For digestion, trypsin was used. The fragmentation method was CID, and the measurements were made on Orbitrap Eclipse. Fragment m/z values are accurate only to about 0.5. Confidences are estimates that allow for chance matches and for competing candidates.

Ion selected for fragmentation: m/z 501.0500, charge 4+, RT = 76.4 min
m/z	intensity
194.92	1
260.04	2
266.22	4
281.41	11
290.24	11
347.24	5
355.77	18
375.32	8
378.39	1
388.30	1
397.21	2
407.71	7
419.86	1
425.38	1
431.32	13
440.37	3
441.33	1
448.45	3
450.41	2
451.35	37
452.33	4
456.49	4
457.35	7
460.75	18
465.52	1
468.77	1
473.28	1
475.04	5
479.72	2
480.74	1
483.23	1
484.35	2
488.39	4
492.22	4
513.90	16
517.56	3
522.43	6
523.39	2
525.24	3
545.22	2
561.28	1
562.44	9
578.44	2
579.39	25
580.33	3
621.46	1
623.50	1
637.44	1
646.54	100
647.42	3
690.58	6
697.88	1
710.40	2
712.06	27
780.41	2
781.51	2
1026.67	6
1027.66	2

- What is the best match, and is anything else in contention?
  (+304.21)-IHSITGLPPAMQK(+304.21)
Probability correct: 99%
Competing matches: -

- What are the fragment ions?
  646.54 b10^2+ | 451.35 y1 | 712.06 b11^2+ | 579.39 y2 | 355.77 y3^2+ | 513.90 b7^2+ | 290.24 y2^2+ | 562.44 b8^2+ or y2-NH3 | 457.35 b6^2+ | 1026.67 b7 | 452.33 y1 isotope | 488.39 y6^2+ | 580.33 y2 isotope | 448.45 b6-H2O^2+ | 781.51 y4 | 1027.66 b7 isotope

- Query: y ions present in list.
  y1, y2, y3, y4 and y6.

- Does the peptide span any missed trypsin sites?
  Zero.